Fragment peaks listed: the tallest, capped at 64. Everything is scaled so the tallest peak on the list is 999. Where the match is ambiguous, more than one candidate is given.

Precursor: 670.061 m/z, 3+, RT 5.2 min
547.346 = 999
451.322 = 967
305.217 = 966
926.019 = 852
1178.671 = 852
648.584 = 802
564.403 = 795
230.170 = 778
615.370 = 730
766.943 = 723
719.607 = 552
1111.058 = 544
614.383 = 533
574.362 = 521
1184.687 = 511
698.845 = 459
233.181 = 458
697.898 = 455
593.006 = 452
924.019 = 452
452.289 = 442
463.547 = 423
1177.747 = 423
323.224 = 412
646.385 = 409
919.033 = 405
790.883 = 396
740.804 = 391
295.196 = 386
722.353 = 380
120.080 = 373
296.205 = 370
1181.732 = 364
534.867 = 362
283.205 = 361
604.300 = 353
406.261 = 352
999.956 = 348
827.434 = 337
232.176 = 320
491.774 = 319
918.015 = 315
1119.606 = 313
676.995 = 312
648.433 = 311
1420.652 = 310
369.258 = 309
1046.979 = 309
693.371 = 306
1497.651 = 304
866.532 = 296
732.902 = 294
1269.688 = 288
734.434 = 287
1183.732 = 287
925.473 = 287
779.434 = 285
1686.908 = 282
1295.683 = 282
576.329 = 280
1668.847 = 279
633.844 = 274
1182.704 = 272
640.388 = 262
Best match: (tmtpro)-K(tmtpro)QVEWDYK(tmtpro), 90%
PTMs: a TMTpro tag on the N-terminus, a TMTpro tag on K1 and a TMTpro tag on K8 | Bonds covered: 5 of 7 | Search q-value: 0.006 | From protein: Guanylate-binding protein 4 (GBP4, Q96PP9)
Fragment matches:
b1(2+): 369.258
y1: 451.322
b4(2+): 547.346
y2: 614.383
b5(2+): 640.388
b6(2+): 697.898
b7(2+): 779.434

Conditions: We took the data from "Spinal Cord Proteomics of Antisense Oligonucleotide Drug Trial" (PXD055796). The sample under study is from Homo sapiens. Recorded for this sample: run type: fraction series; material: spinal cord tissue; extract: high-pH reversed-phase peptide fraction; fraction: 06. The digesting enzyme was trypsin. MS instrument: Orbitrap Astral | fragmentation: HCD.